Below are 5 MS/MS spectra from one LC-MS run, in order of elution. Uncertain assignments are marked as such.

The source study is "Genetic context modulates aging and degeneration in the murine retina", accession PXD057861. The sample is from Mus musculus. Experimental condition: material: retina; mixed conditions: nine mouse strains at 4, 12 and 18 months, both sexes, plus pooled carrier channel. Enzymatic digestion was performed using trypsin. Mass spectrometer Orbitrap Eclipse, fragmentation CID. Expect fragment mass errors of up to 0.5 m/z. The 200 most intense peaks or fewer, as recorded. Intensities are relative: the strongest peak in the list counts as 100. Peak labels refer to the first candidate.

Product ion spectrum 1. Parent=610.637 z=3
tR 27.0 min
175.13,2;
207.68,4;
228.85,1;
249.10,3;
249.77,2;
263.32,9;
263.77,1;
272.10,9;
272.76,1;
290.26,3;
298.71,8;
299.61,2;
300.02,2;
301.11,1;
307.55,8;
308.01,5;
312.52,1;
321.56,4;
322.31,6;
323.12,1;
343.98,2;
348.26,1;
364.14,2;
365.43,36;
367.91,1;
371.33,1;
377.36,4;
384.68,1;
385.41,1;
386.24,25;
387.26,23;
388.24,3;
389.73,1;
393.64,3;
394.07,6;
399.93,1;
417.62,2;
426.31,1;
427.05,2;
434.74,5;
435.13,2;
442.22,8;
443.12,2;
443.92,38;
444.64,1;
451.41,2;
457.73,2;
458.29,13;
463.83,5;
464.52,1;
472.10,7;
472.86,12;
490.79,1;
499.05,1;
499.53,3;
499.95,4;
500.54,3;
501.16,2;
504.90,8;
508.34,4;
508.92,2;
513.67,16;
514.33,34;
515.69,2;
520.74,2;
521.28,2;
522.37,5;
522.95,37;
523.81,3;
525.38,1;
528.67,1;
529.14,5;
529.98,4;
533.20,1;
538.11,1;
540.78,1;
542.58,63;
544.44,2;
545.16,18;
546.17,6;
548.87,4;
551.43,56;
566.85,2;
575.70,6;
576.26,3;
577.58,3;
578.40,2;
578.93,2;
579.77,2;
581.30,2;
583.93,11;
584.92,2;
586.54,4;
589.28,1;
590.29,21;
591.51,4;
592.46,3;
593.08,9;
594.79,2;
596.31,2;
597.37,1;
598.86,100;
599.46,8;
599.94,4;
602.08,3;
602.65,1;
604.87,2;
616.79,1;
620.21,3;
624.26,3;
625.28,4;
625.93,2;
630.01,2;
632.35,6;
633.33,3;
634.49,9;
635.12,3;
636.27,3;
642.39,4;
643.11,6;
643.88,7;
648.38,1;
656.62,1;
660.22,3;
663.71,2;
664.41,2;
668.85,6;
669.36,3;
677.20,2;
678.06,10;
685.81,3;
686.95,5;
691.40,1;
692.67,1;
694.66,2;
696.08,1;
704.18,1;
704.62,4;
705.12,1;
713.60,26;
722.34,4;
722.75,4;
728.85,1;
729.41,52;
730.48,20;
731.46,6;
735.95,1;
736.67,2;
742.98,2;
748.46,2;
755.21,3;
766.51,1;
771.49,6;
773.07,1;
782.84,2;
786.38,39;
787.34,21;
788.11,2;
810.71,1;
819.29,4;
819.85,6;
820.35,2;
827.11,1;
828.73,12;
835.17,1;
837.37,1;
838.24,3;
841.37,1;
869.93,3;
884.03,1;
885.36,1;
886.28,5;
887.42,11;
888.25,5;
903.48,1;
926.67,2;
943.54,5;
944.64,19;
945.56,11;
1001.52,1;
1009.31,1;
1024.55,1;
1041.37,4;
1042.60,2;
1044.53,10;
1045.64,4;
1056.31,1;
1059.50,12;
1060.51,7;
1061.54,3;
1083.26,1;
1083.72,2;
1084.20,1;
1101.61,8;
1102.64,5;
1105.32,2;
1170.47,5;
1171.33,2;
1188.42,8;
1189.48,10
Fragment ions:
272.10	y2-H2O+ or b2++
290.26	y2+
365.43	y7++
386.24	b4++
387.26	y3+
388.24	y3+ 13C
442.22	b1+
443.12	b1+ 13C
443.92	b5++
458.29	y4+
472.86	y10++
522.95	b7++
542.58	b8-H2O++
545.16	y5+
546.17	y5+ 13C
551.43	b8++
632.35	y6+
633.33	y6+ 13C
634.49	b10-H2O++
642.39	b3+
678.06	b11-H2O++
713.60	b12-H2O++
729.41	y7+
730.48	y7+ 13C
771.49	b4+
786.38	y8+
787.34	y8+ 13C
828.73	b14++
887.42	y9+
888.25	y9+ 13C
943.54	b6+
1044.53	b7+
1045.64	b7+ 13C
1059.50	y11+
1060.51	y11+ 13C
1101.61	b8+
1102.64	b8+ 13C
1188.42	y12+
What it could be:
1. (tmtpro)-HTVEN(deam)GTGPSSAPDR: almost certain, 99%
Formula: C69[13C]7H121N21[15N]2O29

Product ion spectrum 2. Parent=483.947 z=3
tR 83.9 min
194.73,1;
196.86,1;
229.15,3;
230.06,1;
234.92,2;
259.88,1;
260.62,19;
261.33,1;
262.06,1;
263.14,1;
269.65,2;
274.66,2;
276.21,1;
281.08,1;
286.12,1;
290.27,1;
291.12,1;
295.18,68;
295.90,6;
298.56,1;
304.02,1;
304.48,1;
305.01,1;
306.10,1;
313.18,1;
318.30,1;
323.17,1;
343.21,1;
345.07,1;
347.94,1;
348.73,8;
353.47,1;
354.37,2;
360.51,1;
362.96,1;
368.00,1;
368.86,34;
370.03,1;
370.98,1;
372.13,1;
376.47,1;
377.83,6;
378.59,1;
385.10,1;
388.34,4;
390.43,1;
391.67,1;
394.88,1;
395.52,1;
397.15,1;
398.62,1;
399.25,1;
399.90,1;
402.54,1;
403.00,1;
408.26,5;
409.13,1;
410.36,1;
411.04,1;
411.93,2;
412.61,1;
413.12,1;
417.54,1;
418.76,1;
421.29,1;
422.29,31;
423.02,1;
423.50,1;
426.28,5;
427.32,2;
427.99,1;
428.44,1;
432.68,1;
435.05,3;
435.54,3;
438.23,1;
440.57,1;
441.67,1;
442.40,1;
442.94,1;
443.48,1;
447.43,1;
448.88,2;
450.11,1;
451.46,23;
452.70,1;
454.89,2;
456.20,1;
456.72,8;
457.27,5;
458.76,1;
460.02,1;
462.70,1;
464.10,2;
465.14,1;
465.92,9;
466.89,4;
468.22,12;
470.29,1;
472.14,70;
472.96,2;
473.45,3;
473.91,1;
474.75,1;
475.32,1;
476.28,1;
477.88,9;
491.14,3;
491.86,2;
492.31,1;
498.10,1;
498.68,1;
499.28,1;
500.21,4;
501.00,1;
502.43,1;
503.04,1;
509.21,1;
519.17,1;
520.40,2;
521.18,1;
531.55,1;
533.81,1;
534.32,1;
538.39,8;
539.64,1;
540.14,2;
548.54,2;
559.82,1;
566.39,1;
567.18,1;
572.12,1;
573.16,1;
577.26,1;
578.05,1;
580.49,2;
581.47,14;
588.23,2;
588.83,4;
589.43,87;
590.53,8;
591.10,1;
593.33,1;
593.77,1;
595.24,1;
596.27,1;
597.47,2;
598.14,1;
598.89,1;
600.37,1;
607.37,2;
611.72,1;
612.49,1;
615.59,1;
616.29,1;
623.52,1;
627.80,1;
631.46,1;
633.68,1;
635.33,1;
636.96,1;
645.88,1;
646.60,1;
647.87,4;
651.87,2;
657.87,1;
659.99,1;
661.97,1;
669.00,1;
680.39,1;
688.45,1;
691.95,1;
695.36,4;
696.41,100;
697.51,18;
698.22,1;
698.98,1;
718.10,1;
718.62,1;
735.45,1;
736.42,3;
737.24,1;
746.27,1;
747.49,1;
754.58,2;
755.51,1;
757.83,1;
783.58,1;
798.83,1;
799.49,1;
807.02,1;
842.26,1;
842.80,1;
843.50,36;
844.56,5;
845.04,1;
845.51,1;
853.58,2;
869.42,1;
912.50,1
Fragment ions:
348.73	b3++
368.86	y4-H2O++
377.83	y4++
422.29	b4++
426.28	y5-H2O++
451.46	y1+
456.72	b5++
468.22	b1+
477.88	prec-H2O+++
500.21	b6++
520.40	y2-H2O+
538.39	y2+
581.47	b2+
589.43	y3-H2O+
590.53	y3-H2O+ 13C
607.37	y3+
696.41	b3+
697.51	b3+ 13C
736.42	y4-H2O+
737.24	y4-H2O+ 13C
754.58	y4+
755.51	y4+ 13C
843.50	b4+
844.56	b4+ 13C
What it could be:
1. (tmtpro)-YLDFS(-h2o)SK(tmtpro): more likely than not, 80%
2. (tmtpro)-YLDFSS(-h2o)K(tmtpro): less likely, 10%
Too few site-determining ions to place the modification firmly.

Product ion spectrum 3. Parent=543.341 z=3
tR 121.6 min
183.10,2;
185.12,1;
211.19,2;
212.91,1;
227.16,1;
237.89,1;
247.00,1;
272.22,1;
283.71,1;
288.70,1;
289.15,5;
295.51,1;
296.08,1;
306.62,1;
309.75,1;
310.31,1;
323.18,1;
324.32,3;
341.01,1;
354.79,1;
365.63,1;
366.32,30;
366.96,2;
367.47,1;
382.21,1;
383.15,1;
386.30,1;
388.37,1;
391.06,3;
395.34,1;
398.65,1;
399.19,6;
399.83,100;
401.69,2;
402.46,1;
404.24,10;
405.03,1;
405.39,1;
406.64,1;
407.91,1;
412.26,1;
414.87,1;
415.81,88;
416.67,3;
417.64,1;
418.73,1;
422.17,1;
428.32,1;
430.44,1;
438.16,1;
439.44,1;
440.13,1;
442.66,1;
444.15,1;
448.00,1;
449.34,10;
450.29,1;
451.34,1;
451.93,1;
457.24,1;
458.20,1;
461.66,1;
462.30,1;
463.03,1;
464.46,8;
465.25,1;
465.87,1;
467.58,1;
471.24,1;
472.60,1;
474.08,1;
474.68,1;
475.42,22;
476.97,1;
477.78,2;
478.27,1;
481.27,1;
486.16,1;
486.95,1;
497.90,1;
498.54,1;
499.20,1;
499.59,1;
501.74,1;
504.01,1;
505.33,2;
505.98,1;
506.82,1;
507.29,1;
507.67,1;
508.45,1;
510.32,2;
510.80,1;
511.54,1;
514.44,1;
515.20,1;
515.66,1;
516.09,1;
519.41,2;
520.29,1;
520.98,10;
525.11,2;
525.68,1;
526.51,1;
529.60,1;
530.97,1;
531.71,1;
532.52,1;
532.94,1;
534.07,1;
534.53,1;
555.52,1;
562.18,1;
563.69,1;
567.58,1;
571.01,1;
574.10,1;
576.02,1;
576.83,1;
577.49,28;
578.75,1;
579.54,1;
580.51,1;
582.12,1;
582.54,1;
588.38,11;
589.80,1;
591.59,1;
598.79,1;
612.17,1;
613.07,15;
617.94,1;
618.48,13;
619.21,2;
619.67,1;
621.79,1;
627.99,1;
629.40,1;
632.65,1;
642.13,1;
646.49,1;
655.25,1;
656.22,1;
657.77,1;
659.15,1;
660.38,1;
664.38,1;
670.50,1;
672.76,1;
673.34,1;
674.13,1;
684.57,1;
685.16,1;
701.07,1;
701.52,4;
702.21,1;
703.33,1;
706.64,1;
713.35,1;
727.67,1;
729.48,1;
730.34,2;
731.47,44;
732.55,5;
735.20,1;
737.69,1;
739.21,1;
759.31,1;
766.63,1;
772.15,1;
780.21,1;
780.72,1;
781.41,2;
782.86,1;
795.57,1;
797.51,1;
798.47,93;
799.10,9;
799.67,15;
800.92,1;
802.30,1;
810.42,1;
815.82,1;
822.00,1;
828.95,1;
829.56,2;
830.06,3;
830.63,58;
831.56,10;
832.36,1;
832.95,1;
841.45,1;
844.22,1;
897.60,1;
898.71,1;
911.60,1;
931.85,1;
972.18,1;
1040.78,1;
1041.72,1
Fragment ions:
289.15	y2+
366.32	b4++
399.83	y7++
404.24	y3+
415.81	b5++
449.34	y8++
464.46	b6++
475.42	y4+
519.41	b2+
520.29	b2+ 13C
520.98	b7++
577.49	b8++
588.38	y5+
613.07	b9++
618.48	b3+
701.52	y6+
731.47	b4+
732.55	b4+ 13C
781.41	y7-NH3+
798.47	y7+
830.63	b5+
831.56	b5+ 13C
What it could be:
1. (tmtpro)-TLVLVPLLAN(deam)NR: more likely than not, 80%
2. (tmtpro)-TLVLVPLLANN(deam)R: less likely, 20%
Too few site-determining ions to place the modification firmly.

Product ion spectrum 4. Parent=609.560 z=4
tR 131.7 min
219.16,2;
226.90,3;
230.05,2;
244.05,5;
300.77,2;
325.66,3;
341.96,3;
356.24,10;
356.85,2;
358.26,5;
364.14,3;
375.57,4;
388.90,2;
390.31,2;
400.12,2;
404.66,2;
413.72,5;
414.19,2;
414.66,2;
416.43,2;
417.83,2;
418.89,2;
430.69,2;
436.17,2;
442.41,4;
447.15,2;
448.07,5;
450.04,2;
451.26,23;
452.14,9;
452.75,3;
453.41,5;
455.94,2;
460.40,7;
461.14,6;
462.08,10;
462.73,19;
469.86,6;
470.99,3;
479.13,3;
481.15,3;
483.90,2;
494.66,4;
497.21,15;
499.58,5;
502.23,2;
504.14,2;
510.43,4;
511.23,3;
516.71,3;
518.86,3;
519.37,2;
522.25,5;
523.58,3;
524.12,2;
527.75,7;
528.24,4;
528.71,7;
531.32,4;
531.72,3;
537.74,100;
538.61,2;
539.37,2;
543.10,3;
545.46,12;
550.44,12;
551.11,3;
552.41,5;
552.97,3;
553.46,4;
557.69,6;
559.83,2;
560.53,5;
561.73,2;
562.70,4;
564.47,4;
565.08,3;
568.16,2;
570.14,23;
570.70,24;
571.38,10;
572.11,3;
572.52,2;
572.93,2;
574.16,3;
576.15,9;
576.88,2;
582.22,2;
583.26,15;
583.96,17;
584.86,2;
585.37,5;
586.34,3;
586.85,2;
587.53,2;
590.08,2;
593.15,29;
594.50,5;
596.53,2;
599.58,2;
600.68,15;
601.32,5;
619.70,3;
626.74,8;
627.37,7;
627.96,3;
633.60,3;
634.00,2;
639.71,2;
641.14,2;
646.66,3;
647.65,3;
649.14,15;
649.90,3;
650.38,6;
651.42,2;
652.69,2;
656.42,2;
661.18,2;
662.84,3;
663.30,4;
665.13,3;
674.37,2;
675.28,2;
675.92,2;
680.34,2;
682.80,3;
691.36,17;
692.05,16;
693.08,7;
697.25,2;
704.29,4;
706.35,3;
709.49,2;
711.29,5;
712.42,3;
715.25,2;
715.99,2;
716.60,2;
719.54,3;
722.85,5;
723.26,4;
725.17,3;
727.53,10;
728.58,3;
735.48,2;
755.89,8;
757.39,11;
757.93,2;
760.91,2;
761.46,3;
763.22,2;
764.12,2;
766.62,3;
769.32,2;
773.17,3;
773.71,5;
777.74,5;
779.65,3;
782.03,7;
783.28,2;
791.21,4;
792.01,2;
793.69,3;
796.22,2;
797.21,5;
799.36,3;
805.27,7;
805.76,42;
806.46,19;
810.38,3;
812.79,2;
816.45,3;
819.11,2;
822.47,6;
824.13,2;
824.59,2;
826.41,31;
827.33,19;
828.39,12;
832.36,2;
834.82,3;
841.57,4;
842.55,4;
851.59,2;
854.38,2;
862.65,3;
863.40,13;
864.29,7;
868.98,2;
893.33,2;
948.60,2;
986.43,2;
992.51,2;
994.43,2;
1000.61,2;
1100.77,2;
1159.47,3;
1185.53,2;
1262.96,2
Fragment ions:
356.24	b3++
451.26	y1+
552.41	y2+
570.70	y7++
583.26	b2+
649.14	b8++
691.36	y9++
711.29	b3+
712.42	b3+ 13C
805.76	y11++
826.41	b4+
827.33	b4+ 13C
863.40	y12++
893.33	y5+
What it could be:
1. (tmtpro)-FMQDPMEIFVD(-h2o)DETK(tmtpro): about even, 40%
2. (tmtpro)-FMQDPMEIFVDD(-h2o)ETK(tmtpro): less likely, 30%
3. (tmtpro)-FMQDPMEIFVDDE(-h2o)TK(tmtpro): less likely, 15%
4. another sequence or form: less likely, 15%
Too few site-determining ions to place the modification firmly.

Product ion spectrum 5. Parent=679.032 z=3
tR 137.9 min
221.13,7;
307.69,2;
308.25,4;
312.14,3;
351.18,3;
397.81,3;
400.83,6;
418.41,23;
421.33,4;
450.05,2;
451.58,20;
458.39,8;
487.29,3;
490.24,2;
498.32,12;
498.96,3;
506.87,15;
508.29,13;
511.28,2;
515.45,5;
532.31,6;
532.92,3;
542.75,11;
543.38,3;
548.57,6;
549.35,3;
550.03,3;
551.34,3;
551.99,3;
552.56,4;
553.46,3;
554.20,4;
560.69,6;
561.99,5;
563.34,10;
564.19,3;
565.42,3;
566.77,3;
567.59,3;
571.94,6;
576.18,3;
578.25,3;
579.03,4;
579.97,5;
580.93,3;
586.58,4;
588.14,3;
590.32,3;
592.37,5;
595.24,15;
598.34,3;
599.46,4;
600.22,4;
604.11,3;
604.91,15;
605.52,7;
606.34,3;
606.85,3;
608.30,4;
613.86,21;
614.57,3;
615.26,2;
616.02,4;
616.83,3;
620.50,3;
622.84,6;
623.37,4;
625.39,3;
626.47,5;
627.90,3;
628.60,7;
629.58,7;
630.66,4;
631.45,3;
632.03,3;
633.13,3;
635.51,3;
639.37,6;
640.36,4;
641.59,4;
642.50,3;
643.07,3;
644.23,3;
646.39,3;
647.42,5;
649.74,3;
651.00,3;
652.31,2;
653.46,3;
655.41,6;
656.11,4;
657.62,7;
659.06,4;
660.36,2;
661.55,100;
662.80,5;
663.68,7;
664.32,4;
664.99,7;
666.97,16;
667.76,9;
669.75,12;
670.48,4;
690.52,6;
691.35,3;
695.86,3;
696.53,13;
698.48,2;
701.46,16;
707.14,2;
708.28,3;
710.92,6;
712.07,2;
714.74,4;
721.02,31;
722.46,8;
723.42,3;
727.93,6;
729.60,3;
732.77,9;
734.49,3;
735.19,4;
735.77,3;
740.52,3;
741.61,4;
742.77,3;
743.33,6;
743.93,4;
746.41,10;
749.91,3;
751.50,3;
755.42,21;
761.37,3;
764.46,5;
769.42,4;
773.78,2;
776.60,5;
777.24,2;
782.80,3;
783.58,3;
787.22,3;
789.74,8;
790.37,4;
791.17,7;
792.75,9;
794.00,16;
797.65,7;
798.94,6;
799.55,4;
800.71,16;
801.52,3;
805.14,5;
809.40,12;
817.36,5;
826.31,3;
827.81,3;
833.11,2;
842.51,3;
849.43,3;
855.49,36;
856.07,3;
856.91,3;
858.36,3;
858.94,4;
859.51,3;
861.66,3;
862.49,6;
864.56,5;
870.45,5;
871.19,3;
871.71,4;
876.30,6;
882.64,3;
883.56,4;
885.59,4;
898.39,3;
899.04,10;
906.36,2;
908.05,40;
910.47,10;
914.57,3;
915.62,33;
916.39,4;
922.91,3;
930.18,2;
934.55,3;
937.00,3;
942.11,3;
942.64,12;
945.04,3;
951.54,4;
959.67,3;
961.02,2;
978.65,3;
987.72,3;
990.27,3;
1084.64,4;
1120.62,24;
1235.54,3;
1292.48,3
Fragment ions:
221.13	y2+
308.25	y3+
418.41	b1+
421.33	y4+
506.87	b7++
508.29	y5+
515.45	b2+
563.34	b8++
595.24	y6+
604.91	b9-H2O++
613.86	b9++
661.55	b10-H2O++
696.53	y7+
701.46	b4+
721.02	b11++
755.42	b12-H2O++
809.40	y8+
855.49	b14-H2O++
899.04	b15-H2O++
908.05	b15++
910.47	y9+
915.62	b6+
942.64	b16-H2O++
1120.62	y11+
What it could be:
1. (tmtpro)-IPADVDPLTITSSLSSD: almost certain, 99%
Formula: C82[13C]7H148N18[15N]2O33